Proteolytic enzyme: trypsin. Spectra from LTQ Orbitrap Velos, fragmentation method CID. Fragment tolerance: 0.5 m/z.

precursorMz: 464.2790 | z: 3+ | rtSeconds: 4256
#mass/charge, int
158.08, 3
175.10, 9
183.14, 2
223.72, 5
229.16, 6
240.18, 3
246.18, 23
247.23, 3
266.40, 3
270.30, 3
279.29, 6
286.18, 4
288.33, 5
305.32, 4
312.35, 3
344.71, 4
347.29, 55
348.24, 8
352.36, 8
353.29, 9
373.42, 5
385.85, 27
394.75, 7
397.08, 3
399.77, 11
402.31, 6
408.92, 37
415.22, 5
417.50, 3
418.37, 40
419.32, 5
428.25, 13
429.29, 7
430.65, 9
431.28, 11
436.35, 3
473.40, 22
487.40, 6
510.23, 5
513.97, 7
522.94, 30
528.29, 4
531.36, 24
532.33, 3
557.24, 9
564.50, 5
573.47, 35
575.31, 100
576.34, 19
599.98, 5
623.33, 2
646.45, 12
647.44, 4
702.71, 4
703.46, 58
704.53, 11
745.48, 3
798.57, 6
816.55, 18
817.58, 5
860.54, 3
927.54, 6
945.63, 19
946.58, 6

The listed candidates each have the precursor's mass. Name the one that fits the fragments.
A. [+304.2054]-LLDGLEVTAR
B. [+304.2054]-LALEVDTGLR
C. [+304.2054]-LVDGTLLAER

Select A ([+304.2054]-LLDGLEVTAR). The b and y ions that match come to 18 for A, 7 for B and 4 for C.

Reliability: very high
Peaks accounted for: 158.08 -> y1-NH3; 175.10 -> y1; 223.72 -> y4²⁺; 229.16 -> y2-NH3; 246.18 -> y2; 288.33 -> y5²⁺; 344.71 -> y6²⁺; 347.29 -> y3; 373.42 -> y7²⁺; 399.77 -> b5-H2O²⁺; 408.92 -> b5²⁺; 418.37 -> b1; 419.32 -> b1 isotope; 428.25 -> y4-H2O; 430.65 -> y8²⁺; 473.40 -> b6²⁺; 487.40 -> y9²⁺; 522.94 -> b7²⁺; 531.36 -> b2; 532.33 -> b2 isotope; 573.47 -> b8²⁺; 575.31 -> y5; 576.34 -> y5 isotope; 646.45 -> b3; 647.44 -> b3 isotope; 703.46 -> b4; 704.53 -> b4 isotope; 745.48 -> y7; 798.57 -> b5-H2O; 816.55 -> b5; 817.58 -> b5 isotope; 860.54 -> y8; 927.54 -> b6-H2O; 945.63 -> b6; 946.58 -> b6 isotope